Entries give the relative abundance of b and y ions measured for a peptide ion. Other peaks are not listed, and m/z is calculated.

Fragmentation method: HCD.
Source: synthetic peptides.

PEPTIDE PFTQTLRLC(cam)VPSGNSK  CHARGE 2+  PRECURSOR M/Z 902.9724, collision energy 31
147.1128	5	y1
234.1448	17	y2
245.1284	7	b2
346.1761	4	b3
348.1878	8	y3
405.2092	21	y4
559.2928	6	y10++
559.2948	6	b9++
589.2940	100	y6
688.3624	30	y7
688.3665	30	b6
780.9117	18	y14++
844.4676	9	b7
854.4460	6	y15++
1117.5782	21	y10
1117.5823	21	b9
1216.6506	66	b10

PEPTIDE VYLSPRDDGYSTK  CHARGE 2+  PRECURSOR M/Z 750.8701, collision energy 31
147.1128	51	y1
248.1605	51	y2
263.1390	100	b2
335.1925	41	y3
376.2231	16	b3
463.2551	6	b4
498.2558	3	y4
519.7462	10	y9++
555.2773	32	y5
563.2622	22	y10++
619.8042	48	y11++
670.3043	15	y6
701.3359	61	y12++
831.4359	18	b7
946.4629	41	b8
1003.4843	9	b9
1038.4851	33	y9
1125.5171	44	y10
1166.5476	30	b10
1238.6012	46	y11
1253.5797	27	b11
1354.6273	15	b12
1401.6644	10	y12

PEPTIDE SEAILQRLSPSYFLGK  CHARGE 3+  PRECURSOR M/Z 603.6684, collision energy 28
147.1128	10	y1
204.1343	5	y2
217.0819	50	b2
288.1190	30	b3
317.2183	4	y3
399.7271	6	b7++
401.2031	9	b4
406.2211	9	y7++
464.2867	4	y4
584.3297	10	y10++
648.3589	25	y11++
704.9010	62	y12++
761.4431	45	y13++
796.9616	100	y14++
798.4468	13	b7
811.4349	22	y7
998.5629	7	b9

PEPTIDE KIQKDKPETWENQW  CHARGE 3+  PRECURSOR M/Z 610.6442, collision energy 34
205.0972	100	y1
242.1863	14	b2
333.1557	5	y2
370.2449	16	b3
371.2345	6	b6++
419.7609	1	b7++
447.1987	2	y3
484.2822	7	b8++
498.3398	11	b4
534.8060	14	b9++
613.3668	14	b5
627.8457	33	b10++
692.3670	38	b11++
749.3884	31	b12++
813.4177	15	b13++
967.5571	7	b8
1068.6047	6	b9
1254.6841	2	b10

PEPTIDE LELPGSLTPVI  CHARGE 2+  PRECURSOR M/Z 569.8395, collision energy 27
132.1019	45	y1
231.1703	14	y2
243.1339	100	b2
328.2231	79	y3
356.2180	29	b3
429.2708	15	y4
597.3243	9	b6
710.4083	12	b7
783.4611	45	y8
811.4560	65	b8
896.5452	7	y9
1007.5771	23	b10

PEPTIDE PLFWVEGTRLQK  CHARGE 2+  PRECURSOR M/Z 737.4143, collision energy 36
147.1128	7	y1
211.1441	100	b2
275.1714	1	y2
358.2125	49	b3
388.2554	1	y3
465.7720	2	y8++
544.2918	12	b4
558.8116	4	y9++
600.3322	1	b10++
632.3458	5	y10++
643.3602	5	b5
645.4042	4	y5
702.4257	45	y6
831.4683	69	y7
930.5367	81	y8
1086.5731	1	b9
1116.6160	73	y9
1263.6844	51	y10
1376.7686	8	y11

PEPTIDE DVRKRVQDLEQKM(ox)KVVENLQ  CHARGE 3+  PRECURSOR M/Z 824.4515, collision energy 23
147.0764	100	y1
260.1605	17	y2
441.7670	9	b7++
499.2805	63	b8++
602.3144	8	y5
620.3439	17	b10++
748.4206	18	b12++
885.9858	18	b14++
935.5200	25	b15++
985.0542	22	b16++
1049.5756	26	b17++
1106.5969	12	b18++

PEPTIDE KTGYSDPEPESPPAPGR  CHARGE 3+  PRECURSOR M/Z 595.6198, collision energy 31
175.1190	2	y1
249.1452	15	y5++
297.6715	100	y6++
329.1932	10	y3
341.1876	9	y7++
375.1768	6	b7++
400.2303	6	y4
439.6982	1	b8++
450.2347	2	b4
454.2352	48	y9++
488.2245	2	b9++
497.2831	82	y5
537.2667	4	b5
552.7458	1	b10++
594.3358	81	y6
596.2618	4	b11++
652.2937	48	b6
681.3679	55	y7
749.3464	8	b7
810.4105	12	y8
878.3890	93	b8
907.4632	41	y9
1104.4844	11	b10
1191.5165	15	b11

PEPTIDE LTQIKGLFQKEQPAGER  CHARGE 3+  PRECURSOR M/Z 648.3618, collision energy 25
175.1190	13	y1
215.1390	23	b2
265.1401	6	y5++
343.1976	34	b3
361.1830	4	y3
393.6907	4	y7++
432.2201	5	y4
451.2789	1	b8++
456.2816	19	b4
457.7382	18	y8++
515.3082	3	b9++
521.7675	9	y9++
529.2729	100	y5
579.3557	4	b10++
584.3766	4	b5
595.3016	11	y10++
641.3981	4	b6
643.8770	39	b11++
651.8437	5	y11++
657.3315	45	y6
680.3544	75	y12++
707.9062	46	b12++
744.4019	67	y13++
754.4822	8	b7
756.4327	1	b13++
786.3741	47	y7
791.9512	2	b14++
800.9439	45	y14++
864.9732	39	y15++
884.9832	5	b16++
901.5505	10	b8
914.4690	12	y8
915.4971	13	y16++
1029.6091	13	b9
1042.5276	3	y9
1157.7041	4	b10
1286.7467	2	b11

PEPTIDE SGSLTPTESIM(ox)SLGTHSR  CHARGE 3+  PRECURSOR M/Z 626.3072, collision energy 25
145.0608	2	b2
175.1190	1	y1
232.0928	6	b3
345.1768	2	b4
446.2245	9	b5
500.2576	1	y4
543.2773	1	b6
552.7770	1	y10++
557.2791	5	y5
617.2982	4	y11++
667.8221	4	y12++
670.3631	2	y6
716.3484	100	y13++
757.3951	3	y7
766.8723	46	y14++
823.4143	9	y15++
866.9304	6	y16++
895.4411	1	y17++
904.4305	3	y8
1104.5466	1	y10

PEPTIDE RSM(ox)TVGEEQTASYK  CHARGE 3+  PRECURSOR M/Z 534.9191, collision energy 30
147.1128	20	y1
196.0916	8	b3++
244.1404	6	b2
246.6154	17	b4++
296.1496	8	b5++
310.1761	25	y2
324.6603	3	b6++
389.1816	6	b7++
391.1758	24	b3
397.2082	51	y3
413.7007	2	y7++
468.2453	43	y4
492.2235	100	b4
568.2560	6	b10++
569.2930	79	y5
591.2919	86	b5
648.3134	64	b6
697.3515	48	y6
777.3560	67	b7
826.3941	53	y7
906.3986	22	b8
955.4367	10	y8
1012.4582	89	y9
1034.4572	3	b9